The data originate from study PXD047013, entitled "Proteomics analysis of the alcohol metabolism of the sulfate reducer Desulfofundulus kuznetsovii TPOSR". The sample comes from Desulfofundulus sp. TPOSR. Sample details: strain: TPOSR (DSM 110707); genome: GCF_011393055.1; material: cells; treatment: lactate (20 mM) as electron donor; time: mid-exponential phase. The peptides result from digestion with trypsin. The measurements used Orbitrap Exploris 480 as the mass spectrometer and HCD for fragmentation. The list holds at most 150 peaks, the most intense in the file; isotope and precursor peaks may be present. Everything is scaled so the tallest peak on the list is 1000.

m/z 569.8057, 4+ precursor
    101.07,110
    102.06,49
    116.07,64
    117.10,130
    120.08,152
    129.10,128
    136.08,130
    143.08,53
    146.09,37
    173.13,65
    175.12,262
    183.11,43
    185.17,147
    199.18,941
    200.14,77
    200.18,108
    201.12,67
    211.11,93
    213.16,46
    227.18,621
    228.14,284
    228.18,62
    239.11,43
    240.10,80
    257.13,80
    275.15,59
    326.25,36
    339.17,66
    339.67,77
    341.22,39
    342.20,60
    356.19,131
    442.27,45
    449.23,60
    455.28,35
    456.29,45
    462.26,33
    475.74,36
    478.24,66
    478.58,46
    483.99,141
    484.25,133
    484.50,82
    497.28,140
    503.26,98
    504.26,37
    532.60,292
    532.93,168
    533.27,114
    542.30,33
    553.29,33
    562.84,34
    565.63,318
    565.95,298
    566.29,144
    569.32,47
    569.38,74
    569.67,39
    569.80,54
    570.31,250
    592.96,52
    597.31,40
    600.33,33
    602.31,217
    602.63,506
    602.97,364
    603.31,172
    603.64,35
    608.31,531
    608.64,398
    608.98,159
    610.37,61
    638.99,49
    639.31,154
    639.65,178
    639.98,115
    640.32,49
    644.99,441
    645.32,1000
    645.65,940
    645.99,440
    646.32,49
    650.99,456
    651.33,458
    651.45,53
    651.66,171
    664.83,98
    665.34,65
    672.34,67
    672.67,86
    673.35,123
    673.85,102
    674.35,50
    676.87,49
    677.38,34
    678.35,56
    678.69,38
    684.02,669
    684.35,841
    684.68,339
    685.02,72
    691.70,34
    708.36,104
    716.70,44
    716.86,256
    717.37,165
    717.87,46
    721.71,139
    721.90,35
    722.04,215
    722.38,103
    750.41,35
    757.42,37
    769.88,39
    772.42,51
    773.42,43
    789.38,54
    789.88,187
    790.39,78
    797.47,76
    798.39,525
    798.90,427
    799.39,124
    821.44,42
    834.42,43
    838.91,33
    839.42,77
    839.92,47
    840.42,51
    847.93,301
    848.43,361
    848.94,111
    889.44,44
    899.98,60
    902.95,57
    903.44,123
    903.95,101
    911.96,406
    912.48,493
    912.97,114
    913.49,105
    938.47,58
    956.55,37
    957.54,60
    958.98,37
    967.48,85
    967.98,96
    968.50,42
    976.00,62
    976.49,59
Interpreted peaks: 175.12: y1 +R | 462.26: y3 +MR | 275.15: y4(2+) +S | 678.35: y5 +E | 339.67: y5(2+) | 673.35: y10(2+) | 449.23: y10(3+) | 716.86: y11(2+) +S | 478.24: y11(3+) | 798.39: y12(2+) +Y | 532.60: y12(3+) | 847.93: y13(2+) +V | 565.63: y13(3+) | 911.96: y14(2+) +Q | 608.31: y14(3+) | 976.00: y15(2+) +Q | 650.99: y15(3+) | 684.02: y16(3+) +V | 721.71: y17(3+) +L | 227.18: b2 +LL | 326.25: b3 +V | 789.38: y6-18 | 664.83: y10-17(2+) | 708.36: y11-17(2+) | 789.88: y12-17(2+) | 838.91: y13-18(2+) | 839.42: y13-17(2+) | 902.95: y14-18(2+) | 903.44: y14-17(2+) | 967.48: y15-17(2+) | 199.18: a2 | 569.80: p(4+) | 185.17: int. LV-28 | 200.14: int. VQ-28 | 213.16: int. LV | 228.14: int. VQ | 257.13: int. QQ | 356.19: int. VQQ | 101.07: imm(Q) | 102.06: imm(E) | 136.08: imm(Y) | 200.18: a2 13C | 228.18: b2 13C | 478.58: y11(3+) 13C | 532.93: y12(3+) 13C | 533.27: y12(3+) 13C2 | 565.95: y13(3+) 13C | 566.29: y13(3+) 13C2 | 608.64: y14(3+) 13C | 608.98: y14(3+) 13C2 | 651.33: y15(3+) 13C | 651.66: y15(3+) 13C2 | 665.34: y10-17(2+) 13C | 673.85: y10(2+) 13C | 674.35: y10(2+) 13C2 | 684.35: y16(3+) 13C | 684.68: y16(3+) 13C2 | 685.02: y16(3+) 13C3 | 717.37: y11(2+) 13C | 717.87: y11(2+) 13C2 | 722.04: y17(3+) 13C | 790.39: y12-17(2+) 13C | 798.90: y12(2+) 13C | 839.92: y13-17(2+) 13C | 840.42: y13-17(2+) 13C2 | 848.43: y13(2+) 13C | 903.95: y14-17(2+) 13C | 967.98: y15-17(2+) 13C | 976.49: y15(2+) 13C
Candidates:
- LLVQQVYSPVRWEESMRR, probability 0.99
PTMs: none
Chemical formula: C101H162N30O28S
Calculated monoisotopic mass: 2275.1896 Da
Mass error: +1.8 ppm
Share of listed intensity explained: 59%
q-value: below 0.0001